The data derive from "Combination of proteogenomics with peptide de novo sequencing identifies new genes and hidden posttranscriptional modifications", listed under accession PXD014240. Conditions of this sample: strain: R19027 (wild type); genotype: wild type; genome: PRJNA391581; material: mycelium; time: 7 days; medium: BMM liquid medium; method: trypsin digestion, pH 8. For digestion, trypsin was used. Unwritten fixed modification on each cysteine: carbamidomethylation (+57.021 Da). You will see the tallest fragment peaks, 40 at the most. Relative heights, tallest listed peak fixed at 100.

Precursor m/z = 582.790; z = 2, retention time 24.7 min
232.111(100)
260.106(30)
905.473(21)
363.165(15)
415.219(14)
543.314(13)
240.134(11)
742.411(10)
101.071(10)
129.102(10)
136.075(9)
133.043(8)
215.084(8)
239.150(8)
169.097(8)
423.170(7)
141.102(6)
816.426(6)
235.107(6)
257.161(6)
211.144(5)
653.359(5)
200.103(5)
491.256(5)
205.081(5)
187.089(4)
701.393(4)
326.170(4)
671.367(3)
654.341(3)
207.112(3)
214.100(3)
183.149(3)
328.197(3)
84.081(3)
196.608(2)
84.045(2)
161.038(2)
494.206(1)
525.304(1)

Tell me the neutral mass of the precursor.
Multiplying (m/z − 1.00728) by 2 gives a neutral mass of 1163.565 Da.

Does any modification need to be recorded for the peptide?
No modifications to list.

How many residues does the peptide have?
10 amino acid residues.

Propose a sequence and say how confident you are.
- CVYAQKPLDA [near certain, 99%]

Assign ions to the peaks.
[(205.081, "y2 +DA"), (415.219, "y4 +PL"), (543.314, "y5 +K"), (671.367, "y6 +Q"), (742.411, "y7 +A"), (905.473, "y8 +Y"), (260.106, "b2 +CV"), (423.170, "b3 +Y"), (494.206, "b4 +A"), (525.304, "y5-H2O"), (653.359, "y6-H2O"), (654.341, "y6-NH3"), (133.043, "a1"), (232.111, "a2"), (183.149, "internal PL-CO"), (200.103, "internal AQ"), (207.112, "internal YA-CO"), (211.144, "internal PL"), (235.107, "internal YA"), (257.161, "internal QK"), (326.170, "internal PLD"), (328.197, "internal AQK"), (363.165, "internal YAQ"), (84.045, "imm Q-NH3"), (84.081, "imm K-NH3"), (101.071, "imm Q"), (136.075, "imm Y")]

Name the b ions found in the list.
b2, b3 and b4.